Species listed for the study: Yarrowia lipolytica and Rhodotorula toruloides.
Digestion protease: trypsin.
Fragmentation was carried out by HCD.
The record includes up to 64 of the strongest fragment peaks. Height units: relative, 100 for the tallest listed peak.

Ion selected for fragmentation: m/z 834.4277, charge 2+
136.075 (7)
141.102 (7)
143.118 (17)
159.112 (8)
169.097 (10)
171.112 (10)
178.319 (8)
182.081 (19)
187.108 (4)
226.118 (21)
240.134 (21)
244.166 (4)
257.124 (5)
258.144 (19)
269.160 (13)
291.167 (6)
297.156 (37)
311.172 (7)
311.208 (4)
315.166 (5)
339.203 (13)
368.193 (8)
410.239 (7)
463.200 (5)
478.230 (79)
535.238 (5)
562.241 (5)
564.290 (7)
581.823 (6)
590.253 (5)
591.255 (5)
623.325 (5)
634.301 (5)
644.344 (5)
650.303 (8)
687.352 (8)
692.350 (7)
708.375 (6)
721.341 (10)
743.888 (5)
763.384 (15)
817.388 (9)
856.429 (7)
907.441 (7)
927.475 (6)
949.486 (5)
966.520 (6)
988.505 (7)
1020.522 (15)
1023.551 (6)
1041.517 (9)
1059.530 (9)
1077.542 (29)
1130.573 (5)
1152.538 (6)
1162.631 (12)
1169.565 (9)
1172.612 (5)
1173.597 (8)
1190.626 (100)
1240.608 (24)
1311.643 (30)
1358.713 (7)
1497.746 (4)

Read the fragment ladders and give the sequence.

The 2+ precursor ion, m/z 834.4277, has neutral mass 1666.841 Da.

The y ions, taken from the C-terminus, build up from water plus a proton (19.018):
y1 182.081: +163.063 = Y
y(n) 478.230: +296.149 = a gap, not read here
y(n) 856.429: +378.199 = a gap, not read here
y(n) 927.475: +71.046 = A
y(n) 1041.517: +114.042 = N
y(n) 1169.565: +128.048 = Q
y(n) 1240.608: +71.043 = A
y(n) 1311.643: +71.035 = A
y(n) 1497.746: +186.103 = maybe S + V; order not shown
From the final y ion to the whole peptide (MH+): 170.10 = maybe A + V, or G + L/I; order not shown

For the b series, read from the N-terminus and start from a proton (1.007):
b2 171.112: +170.105 = maybe A + V, or G + L/I; order not shown
b3 258.144: +87.032 = S
b(n) 949.486: +691.342 = a gap, not read here
b(n) 1077.542: +128.056 = Q
b(n) 1190.626: +113.084 = L/I
b(n) 1358.713: +168.087 = maybe A + P; order not shown
Gap from the last b ion to MH+ - H2O: 291.12 = maybe Q + Y; order not shown

Across the two ladders, b 258.144 to the complement of y 1311.643: 99.07 = V
Across the two ladders, b 949.486 to the complement of y 856.429: 137.06 = H
Across the two ladders, b 1358.713 to the complement of y 182.081: 128.06 = maybe Q, or A + G; order not shown

So far the sequence reads (170.105 Da)SVAAQNAHQL(168.087 Da)(128.06 Da)Y, with masses in place of the unread parts. Mass does not tell L from I, so L stands for either.

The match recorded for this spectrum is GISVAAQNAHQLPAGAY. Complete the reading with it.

GI weighs 170.106, for the gap of 170.105.
PA weighs 168.090, for the gap of 168.087.
GA weighs 128.059, for the gap of 128.06.
Total: 1666.843 Da calculated, 1666.841 Da from the precursor.

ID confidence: 0.99
Ion assignments: 136.075 = Imm-Y, 141.102 = int. PA-CO, 143.118 = a(2), 159.112 = int. SV-CO, 169.097 = int. PA, 171.112 = b(2), 182.081 = y(1), 187.108 = int. SV, 226.118 = int. PAG, 240.134 = b(3)-H2O, 258.144 = b(3), 297.156 = int. PAGA, 339.203 = b(4)-H2O, 410.239 = b(5)-H2O, 478.230 = y(5), 644.344 = b(13)²⁺, 708.375 = b(15)²⁺, 743.888 = b(16)²⁺, 856.429 = y(8), 927.475 = y(9), 949.486 = b(10), 1041.517 = y(10), 1059.530 = b(11)-H2O, 1077.542 = b(11), 1152.538 = y(11)-NH3, 1162.631 = a(12), 1169.565 = y(11), 1172.612 = b(12)-H2O, 1173.597 = b(12)-NH3, 1190.626 = b(12), 1240.608 = y(12), 1311.643 = y(13), 1358.713 = b(14), 1497.746 = y(15)